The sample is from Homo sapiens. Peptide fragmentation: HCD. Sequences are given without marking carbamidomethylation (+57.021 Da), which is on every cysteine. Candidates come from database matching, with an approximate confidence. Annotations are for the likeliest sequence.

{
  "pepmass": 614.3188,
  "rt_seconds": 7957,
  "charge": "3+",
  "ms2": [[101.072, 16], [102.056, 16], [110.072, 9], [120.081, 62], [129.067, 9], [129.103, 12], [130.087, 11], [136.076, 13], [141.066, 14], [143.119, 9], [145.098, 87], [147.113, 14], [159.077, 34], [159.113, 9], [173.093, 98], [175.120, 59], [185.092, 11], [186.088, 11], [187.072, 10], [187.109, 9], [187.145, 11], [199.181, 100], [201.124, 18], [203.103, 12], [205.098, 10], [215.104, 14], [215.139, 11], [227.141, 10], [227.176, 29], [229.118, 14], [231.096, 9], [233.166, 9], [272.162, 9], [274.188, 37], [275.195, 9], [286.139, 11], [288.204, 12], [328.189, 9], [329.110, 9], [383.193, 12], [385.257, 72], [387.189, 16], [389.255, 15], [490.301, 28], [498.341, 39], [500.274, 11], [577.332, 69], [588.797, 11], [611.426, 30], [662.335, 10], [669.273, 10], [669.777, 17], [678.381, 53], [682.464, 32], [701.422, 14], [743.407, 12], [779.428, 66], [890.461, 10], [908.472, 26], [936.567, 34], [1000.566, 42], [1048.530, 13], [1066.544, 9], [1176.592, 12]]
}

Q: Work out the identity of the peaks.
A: y1 175.120, y2 288.204, y3 389.255, y4 490.301, y5 577.332, y6 678.381, y7 779.428, y8 908.472, y10 1066.544, b2 173.093, b3 272.162, b4 387.189, b5 500.274, y8-H2O 890.461, y10-H2O 1048.530, y12-H2O 1176.592, y12-H2O²⁺ 588.797, y13-H2O²⁺ 662.335, a2 145.098, internal GA-CO 101.072, internal GA 129.067, internal GT-H2O 141.066, internal GT 159.077, internal TT-H2O 185.092, internal GAG 186.088, internal VD-CO 187.109, internal TL-CO 187.145, internal DL-CO 201.124, internal TT 203.103, internal FG 205.098, internal VD 215.104, internal TL 215.139, internal DL 229.118, internal TE 231.096, internal AVD 286.139, internal VDL 328.189, imm(E) 102.056, imm(F) 120.081

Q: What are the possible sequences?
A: TAVDLFGAGTETTSTTLR
P(correct): 99%
Other contenders: none

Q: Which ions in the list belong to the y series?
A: y1, y2, y3, y4, y5, y6, y7, y8 and y10.

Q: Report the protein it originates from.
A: Cytochrome P450 2C9 (CYP2C9, P11712), residues 290 to 307.

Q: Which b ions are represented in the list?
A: b2, b3, b4 and b5.

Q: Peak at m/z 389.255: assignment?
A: m/z 389.255 is assigned as y3, that is, the last 3 residues (TLR), charge 1+.